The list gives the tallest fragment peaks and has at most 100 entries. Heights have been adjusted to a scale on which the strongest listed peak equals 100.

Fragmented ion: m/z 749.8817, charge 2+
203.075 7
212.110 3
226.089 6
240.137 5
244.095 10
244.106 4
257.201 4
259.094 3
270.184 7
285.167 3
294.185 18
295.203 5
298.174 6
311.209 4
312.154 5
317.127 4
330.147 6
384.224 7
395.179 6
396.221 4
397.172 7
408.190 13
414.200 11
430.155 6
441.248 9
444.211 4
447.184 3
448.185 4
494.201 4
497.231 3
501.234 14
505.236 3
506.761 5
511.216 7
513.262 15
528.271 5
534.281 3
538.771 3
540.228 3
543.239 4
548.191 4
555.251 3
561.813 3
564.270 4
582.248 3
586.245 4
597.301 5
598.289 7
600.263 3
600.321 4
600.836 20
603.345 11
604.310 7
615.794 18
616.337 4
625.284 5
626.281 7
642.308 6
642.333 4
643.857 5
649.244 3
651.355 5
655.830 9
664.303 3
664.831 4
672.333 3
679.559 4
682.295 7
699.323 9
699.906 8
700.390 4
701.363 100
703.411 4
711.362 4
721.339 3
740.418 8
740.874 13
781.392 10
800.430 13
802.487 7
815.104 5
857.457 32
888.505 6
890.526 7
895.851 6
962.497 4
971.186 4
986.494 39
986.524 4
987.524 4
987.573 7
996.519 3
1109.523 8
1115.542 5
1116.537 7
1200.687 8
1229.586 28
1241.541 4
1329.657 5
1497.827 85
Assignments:
| m/z | ion |
|---|---|
| 701.363 | y_5 |
| 986.494 | y_8 |
| 857.457 | y_7 |
| 1229.586 | y_10 |
| 294.185 | y_2 |
| 513.262 | b_5 |
| 408.190 | internal PYF |
| 800.430 | y_6 |
| 740.874 | precursor-H2O 2+ |
| 414.200 | internal AVNE |
| 699.323 | b_7 |
| 655.830 | y_11-H2O 2+ |
| 441.248 | y_3 |
| 604.310 | y_4 |
| 270.184 | b_3 |
| 682.295 | b_7-NH3 |
| 1116.537 | y_9 isotope |
| 384.224 | b_4 |
| 642.308 | b_6 |
| 430.155 | internal NEEG |
| 625.284 | b_6-NH3 |
| 1115.542 | y_9 |
| 664.831 | y_11 2+ |
Best candidate: VAVNEEGVPYFFK
Estimated probability: 99%
Lower-ranked matches: -
Chemical formula: C72H103N15O20 | Calculated mass: 1497.7504 Da | Error: -1.0 ppm | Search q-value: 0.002 | Order not shown by the fragments: V1-A2, F12-K13

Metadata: The sample: extract: PBS wash with protease inhibitors. Peptides were produced with trypsin as the protease. Note that the instrument was timsTOF Pro.